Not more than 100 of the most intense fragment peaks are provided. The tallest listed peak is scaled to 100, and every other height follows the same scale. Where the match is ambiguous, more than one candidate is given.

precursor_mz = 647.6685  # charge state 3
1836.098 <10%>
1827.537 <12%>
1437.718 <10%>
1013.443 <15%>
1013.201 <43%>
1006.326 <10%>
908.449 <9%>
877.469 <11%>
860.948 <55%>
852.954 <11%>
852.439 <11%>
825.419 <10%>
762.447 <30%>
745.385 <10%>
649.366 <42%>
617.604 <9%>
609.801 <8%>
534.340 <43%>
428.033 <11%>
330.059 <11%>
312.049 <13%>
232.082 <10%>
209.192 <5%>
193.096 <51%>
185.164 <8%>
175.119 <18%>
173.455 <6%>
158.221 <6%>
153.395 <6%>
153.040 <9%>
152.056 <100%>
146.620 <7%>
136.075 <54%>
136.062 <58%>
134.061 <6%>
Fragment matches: 175.119 -> y1 +R, 534.340 -> y4 +FLV, 649.366 -> y5 +D, 762.447 -> y6 +L, 877.469 -> y7 +D, 860.948 -> y14^2+, 852.439 -> y14-NH3^2+, 193.096 -> a2, 136.075 -> Imm-Y
What it could be:
#1 GYGERPIYQDLDFLVR | high, 90%
PTMs: none; Mass error: +2.3 ppm; Explained intensity: 43%; Backbone bonds with an ion: 6 of 15; Protein match: Probable ATP-binding protein YbiT (CCNA_01050, A0A0H3C5C8); Protein positions: 333-348; Taxon: Caulobacter vibrioides; Stretches of unproven order: G1-Y2, G3-Q9, F13-V15

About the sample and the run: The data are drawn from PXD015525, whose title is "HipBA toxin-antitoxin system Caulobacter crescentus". The sample material stems from Caulobacter vibrioides NA1000. Conditions of this sample: strain: NA1000; material: cells; genotype: wild type; time: exponential phase; medium: PYE; extract: SCX fraction, IMAC phosphopeptide enrichment. Protein cleavage by trypsin. MS2 spectra: HCD, acquired on Q Exactive.